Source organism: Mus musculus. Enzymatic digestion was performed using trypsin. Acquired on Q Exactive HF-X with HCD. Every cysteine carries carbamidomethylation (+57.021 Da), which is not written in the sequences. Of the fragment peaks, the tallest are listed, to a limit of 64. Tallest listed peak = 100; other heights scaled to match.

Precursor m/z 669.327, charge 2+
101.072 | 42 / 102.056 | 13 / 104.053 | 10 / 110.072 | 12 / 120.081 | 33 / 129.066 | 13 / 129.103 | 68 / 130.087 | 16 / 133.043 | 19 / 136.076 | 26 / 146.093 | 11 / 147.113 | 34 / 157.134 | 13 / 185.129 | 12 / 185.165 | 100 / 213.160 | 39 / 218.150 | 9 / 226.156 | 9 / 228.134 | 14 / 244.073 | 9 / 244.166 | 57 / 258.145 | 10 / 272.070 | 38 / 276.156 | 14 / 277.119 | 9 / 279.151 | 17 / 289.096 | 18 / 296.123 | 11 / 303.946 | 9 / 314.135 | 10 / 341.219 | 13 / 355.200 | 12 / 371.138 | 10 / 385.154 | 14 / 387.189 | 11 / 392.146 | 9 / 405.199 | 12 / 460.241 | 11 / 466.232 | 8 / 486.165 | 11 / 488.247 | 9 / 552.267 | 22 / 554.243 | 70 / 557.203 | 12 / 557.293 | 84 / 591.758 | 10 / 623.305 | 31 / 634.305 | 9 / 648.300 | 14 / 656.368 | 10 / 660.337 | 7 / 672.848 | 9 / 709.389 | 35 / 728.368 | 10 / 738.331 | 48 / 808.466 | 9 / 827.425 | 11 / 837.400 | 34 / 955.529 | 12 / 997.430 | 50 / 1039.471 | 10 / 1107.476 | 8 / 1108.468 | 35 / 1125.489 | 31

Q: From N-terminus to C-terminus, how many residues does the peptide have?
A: Its length is 11 residues.

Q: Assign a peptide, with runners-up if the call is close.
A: LVQCVDAFEEK (99%)

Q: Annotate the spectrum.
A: immonium Q 101.072; immonium E 102.056; immonium F 120.081; y1-H2O 129.103; y1-NH3 130.087; immonium C(cam) 133.043; y1 147.113; a2 185.165; b2 213.160; int(VQ) 228.134; y2-H2O 258.145; y2 276.156; int(FE) 277.119; int(QC) 289.096; b3 341.219; y3-H2O 387.189; y3 405.199; y4 552.267; y9-H2O^2 554.243; y5 623.305; y6 738.331; y7 837.400; y8 997.430; y9-H2O 1107.476; y9-NH3 1108.468; y9 1125.489

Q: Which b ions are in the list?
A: b2 and b3.

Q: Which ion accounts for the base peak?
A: At m/z 185.165: a2, corresponding to the first 2 residues (LV), charge 1+, minus CO.

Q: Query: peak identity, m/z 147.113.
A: m/z 147.113: y1, the last residue (K), charge 1+.